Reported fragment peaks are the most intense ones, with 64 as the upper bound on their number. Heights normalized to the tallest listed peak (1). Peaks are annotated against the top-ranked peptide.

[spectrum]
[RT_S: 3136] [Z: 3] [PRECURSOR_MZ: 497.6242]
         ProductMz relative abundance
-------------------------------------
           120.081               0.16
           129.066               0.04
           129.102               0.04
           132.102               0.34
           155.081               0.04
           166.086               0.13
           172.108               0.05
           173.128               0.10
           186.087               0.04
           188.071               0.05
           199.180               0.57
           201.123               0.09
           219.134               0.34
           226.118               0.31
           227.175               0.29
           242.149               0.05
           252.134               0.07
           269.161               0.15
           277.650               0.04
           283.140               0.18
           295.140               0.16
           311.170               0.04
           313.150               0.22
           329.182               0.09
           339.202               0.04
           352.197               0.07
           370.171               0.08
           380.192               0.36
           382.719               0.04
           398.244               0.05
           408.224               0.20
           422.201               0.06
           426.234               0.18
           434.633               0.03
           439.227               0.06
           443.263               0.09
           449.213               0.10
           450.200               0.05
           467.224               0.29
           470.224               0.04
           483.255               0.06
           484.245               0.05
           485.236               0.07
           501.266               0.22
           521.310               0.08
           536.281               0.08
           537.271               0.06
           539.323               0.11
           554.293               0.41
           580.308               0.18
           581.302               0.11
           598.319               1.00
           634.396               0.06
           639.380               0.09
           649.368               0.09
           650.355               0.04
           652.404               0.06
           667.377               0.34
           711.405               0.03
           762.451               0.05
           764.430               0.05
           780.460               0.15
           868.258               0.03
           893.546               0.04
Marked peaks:
- 132.102: y1
- 155.081: PG internal
- 186.087: GQ internal
- 199.180: a2
- 201.123: y2-18
- 219.134: y2
- 226.118: PQ internal
- 227.175: b2
- 242.149: IQ internal
- 252.134: PPG internal
- 283.140: PGQ internal
- 295.140: PQS-18 internal
- 313.150: PQS internal
- 329.182: y3-18
- 339.202: LPQ internal
- 370.171: PGQS internal
- 380.192: PPGQ internal
- 426.234: LPQS internal
- 467.224: PPGQS internal
- 483.255: y5-18
- 501.266: y5
- 521.310: b5-18
- 539.323: b5
- 554.293: PQSIQ internal
- 580.308: y6-18
- 598.319: y6
- 634.396: b6-18
- 652.404: b6
- 667.377: PQSIQL internal
- 711.405: y7
- 762.451: b7-18
- 780.460: b7
- 893.546: b8
First choice: ILPQSIQLPPGQSL, confident
Mods: none
Formula: C68H115N17O20
Calculated monoisotopic mass: 1489.8504 Da
Precursor mass error: +0.2 ppm
Explained intensity: 75%
Bond coverage: 8 of 13
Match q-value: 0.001
Protein match: Protein PRRC2B (PRRC2B, Q5JSZ5)
Location: 2091-2104
Observed mass: 1489.851 Da
Residues whose order the peaks leave open: P3-S5, P10-Q12

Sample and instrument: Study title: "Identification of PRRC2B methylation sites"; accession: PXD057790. The sample comes from Homo sapiens. Conditions of this sample: strain: HEK 293T; extract: chymotrypsin digest. The peptides come from proteins digested with chymotrypsin. Instrument: Q Exactive; fragmentation: HCD.